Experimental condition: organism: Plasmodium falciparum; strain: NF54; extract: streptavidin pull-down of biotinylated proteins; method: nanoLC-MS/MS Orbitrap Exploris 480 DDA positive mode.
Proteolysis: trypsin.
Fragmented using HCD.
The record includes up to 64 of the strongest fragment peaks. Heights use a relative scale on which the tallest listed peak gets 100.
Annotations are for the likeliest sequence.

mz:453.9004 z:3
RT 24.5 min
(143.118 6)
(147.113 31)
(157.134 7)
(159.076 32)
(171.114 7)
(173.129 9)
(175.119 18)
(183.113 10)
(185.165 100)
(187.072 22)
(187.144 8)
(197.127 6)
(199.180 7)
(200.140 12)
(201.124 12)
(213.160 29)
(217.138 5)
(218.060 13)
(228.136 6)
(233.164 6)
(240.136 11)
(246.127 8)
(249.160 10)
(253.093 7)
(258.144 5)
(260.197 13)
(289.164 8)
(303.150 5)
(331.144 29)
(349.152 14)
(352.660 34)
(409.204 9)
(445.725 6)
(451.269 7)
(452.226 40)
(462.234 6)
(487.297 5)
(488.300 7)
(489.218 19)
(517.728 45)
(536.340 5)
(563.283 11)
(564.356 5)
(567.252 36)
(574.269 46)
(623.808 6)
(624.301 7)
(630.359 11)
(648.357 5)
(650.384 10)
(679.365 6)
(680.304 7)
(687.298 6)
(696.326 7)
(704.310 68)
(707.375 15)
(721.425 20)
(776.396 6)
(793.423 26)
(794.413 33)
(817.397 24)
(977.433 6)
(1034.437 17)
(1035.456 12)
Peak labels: 143.12 int LG-CO, 171.11 int LG, 175.12 y1, 185.17 a2, 213.16 b2, 218.06 int GC(cam), 253.09 int HD, 289.16 y3, 331.14 int LGC(cam), 352.66 y6 2+, 409.20 y7 2+, 445.73 b8-H2O 2+, 452.23 y4, 489.22 y8 2+, 517.73 y9 2+, 567.25 y5, 574.27 y10 2+, 623.81 y11 2+, 687.30 y6-NH3, 704.31 y6, 817.40 y7, 977.43 y8, 1034.44 y9
Possible identities: {"IVLGC(cam)IHDYGGR": "confident, 99%"}
PTMs: carbamidomethylation on C5
Stretches of unproven order: none